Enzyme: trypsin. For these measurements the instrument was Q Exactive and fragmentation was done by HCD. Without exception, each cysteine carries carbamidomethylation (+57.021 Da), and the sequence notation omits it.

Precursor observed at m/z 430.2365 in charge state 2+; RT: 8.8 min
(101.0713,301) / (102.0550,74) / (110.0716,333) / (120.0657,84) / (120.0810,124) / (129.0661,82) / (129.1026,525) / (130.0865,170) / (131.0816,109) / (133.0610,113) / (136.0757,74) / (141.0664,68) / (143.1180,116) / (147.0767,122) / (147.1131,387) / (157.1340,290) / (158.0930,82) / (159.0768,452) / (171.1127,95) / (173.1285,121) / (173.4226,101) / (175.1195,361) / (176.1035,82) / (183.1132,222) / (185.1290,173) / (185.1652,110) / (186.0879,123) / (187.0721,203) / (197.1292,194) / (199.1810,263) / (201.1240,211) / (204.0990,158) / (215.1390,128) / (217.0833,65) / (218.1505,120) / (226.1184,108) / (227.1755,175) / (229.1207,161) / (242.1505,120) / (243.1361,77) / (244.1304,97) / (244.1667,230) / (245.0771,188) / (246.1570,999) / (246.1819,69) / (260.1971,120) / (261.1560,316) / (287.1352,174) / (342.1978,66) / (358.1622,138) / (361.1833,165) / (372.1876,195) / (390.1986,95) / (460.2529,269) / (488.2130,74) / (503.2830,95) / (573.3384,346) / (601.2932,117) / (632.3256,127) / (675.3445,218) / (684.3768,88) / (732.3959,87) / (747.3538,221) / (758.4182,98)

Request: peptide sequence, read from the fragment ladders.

Converting the precursor at m/z 430.2365 (2+) to neutral mass gives 858.458 Da.

Here is the y series, read from the C-terminus and starting from water plus a proton (19.018):
y1 175.1195: +156.1017 = R
y2 246.1570: +71.0375 = A
y3 361.1833: +115.0263 = D
y4 460.2529: +99.0696 = V
y5 573.3384: +113.0855 = L/I
y7 758.4182: +185.0798 = a gap that fits A + N, or G + Q (order open)
MH+ minus the last y ion: 101.05 = T

b series, read from the N-terminus, beginning at a proton (1.007):
b2 159.0768: +158.0695 = a gap that fits A + S, or G + T (order open)
b3 287.1352: +128.0584 = Q

The complement of y 758.4182 lies 57.02 from b 159.0768: G

For the matched peptide, TGQIVDAR, the calculated mass is 858.456 Da. The masses do not tell L from I, so that choice is not read from the ladders.

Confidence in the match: confident
Peaks accounted for:
101.07  imm(Q)
131.08  a2
141.07  b2-H2O
158.09  y1-NH3
159.08  b2
175.12  y1
246.16  y2
287.14  b3
342.20  y6-H2O++
361.18  y3
460.25  y4
573.34  y5
758.42  y7